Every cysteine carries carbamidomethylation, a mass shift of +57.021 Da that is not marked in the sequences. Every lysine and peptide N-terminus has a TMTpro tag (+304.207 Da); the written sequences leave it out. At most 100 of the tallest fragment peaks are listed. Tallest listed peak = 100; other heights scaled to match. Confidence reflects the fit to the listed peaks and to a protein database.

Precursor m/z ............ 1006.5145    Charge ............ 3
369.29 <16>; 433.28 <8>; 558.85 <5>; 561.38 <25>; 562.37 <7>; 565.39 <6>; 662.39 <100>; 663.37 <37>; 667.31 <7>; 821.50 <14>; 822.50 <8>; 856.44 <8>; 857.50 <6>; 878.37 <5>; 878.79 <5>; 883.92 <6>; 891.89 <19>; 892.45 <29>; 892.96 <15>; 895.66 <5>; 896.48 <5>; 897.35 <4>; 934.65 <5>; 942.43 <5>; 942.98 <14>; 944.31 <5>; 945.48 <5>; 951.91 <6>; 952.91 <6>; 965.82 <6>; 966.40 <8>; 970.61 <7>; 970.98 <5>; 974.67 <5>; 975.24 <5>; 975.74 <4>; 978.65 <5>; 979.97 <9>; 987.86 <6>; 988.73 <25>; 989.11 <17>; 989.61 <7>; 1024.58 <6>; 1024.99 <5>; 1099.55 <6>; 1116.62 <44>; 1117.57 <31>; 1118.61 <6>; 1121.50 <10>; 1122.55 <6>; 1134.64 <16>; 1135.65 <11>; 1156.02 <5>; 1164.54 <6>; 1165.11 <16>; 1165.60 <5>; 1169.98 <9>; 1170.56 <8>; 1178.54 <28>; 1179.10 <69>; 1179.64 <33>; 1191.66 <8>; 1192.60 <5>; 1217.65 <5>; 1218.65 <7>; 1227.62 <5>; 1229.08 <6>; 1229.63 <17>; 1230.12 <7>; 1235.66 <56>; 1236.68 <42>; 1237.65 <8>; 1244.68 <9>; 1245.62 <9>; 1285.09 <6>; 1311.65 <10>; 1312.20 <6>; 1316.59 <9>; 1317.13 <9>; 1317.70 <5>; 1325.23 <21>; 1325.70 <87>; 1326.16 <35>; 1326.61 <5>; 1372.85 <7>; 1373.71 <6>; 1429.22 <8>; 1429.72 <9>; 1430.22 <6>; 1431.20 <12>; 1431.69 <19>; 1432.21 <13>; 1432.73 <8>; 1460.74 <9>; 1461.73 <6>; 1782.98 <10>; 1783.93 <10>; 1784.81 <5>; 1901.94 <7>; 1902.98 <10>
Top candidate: QQPYGQQTPQGQQQPYGHPPVPPR - very strong
Theoretical neutral mass: 3016.5228 Da
Error: -0.4 ppm
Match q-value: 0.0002
Protein's organism: Streptomyces formicae
Stretches of unproven order: P3-Y4, G5-Q7, P9-Q10, G11-Q12, P15-Y16, G17-H18, P20-V21, P22-R24
Interpreted peaks: 369.29 (y3), 433.28 (b1), 558.85 (y10^2+), 561.38 (b2), 562.37 (b2 13C), 565.39 (y5), 662.39 (y6), 663.37 (y6 13C), 821.50 (b4), 822.50 (b4 13C), 856.44 (y8), 892.45 (y16^2+), 1116.62 (y10), 1117.57 (y10 13C), 1134.64 (b7), 1135.65 (b7 13C), 1178.54 (b18^2+), 1217.65 (b8-18), 1229.08 (y22^2+), 1235.66 (b8), 1236.68 (b8 13C), 1244.68 (y11), 1325.23 (b21^2+), 1372.85 (y12), 1460.74 (b10), 1461.73 (b10 13C), 1782.98 (y16), 1783.93 (y16 13C), 1901.94 (b14)

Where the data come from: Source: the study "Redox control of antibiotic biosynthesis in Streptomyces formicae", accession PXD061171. The sample was obtained from Streptomyces formicae. Experimental condition: material: whole-cell biomass; medium: SFM agar; time: 5 days growth. The peptides come from proteins digested with trypsin. For these measurements the instrument was Orbitrap Eclipse and fragmentation was done by CID. Low-resolution MS/MS; allow 0.5 m/z on fragment masses.